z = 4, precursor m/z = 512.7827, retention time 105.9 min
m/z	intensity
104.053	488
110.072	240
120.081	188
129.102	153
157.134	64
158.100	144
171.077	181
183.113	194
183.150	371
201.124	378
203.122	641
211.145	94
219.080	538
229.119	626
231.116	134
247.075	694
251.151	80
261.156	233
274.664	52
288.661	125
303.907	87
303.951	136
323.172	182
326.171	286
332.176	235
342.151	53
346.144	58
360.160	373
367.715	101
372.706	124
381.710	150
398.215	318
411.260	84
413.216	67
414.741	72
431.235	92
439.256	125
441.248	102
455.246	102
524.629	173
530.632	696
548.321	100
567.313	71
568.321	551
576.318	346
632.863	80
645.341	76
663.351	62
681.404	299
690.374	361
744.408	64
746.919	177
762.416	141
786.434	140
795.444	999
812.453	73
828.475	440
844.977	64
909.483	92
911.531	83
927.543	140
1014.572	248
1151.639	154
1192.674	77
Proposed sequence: IDMVPIDLHSVFLGIHGGK
Match confidence: very high
Other contenders: none close
PTMs: none
Theoretical neutral mass: 2047.0925 Da
Mass error: +4.5 ppm
Share of listed intensity explained: 78%
Cleavages seen: 14 of 18
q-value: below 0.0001
Source protein: Interleukin-1 receptor antagonist protein (Il1rn, P25085)
Protein positions: 72-90
Taxon: Mus musculus
Measured neutral mass: 2047.102 Da
Order not fixed by the main ion series: I1-D2, G14-I15, G17-K19
Marked peaks: 261.156 (y3), 398.215 (y4), 568.321 (y6), 681.404 (y7), 828.475 (y8), 414.741 (y8²⁺), 927.543 (y9), 1014.572 (y10), 1151.639 (y11), 576.318 (y11²⁺), 632.863 (y12²⁺), 690.374 (y13²⁺), 746.919 (y14²⁺), 795.444 (y15²⁺), 530.632 (y15³⁺), 844.977 (y16²⁺), 229.119 (b2), 360.160 (b3), 129.102 (y1-H2O), 567.313 (y11-H2O²⁺), 786.434 (y15-H2O²⁺), 342.151 (b3-H2O), 201.124 (a2), 183.150 (internal PI-CO), 203.122 (internal MV-CO), 211.145 (internal PI), 219.080 (internal DM-CO), 231.116 (internal MV), 247.075 (internal DM), 251.151 (internal LH), 326.171 (internal PID), 346.144 (internal DMV), 439.256 (internal PIDL), 663.351 (internal PIDLHS), 104.053 (imm(M)), 110.072 (imm(H)), 120.081 (imm(F))

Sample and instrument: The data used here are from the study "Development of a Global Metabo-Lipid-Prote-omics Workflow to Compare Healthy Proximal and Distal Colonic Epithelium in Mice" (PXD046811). Organism: Mus musculus. Proteolysis: trypsin. Data were collected with HCD fragmentation on Q Exactive HF-X.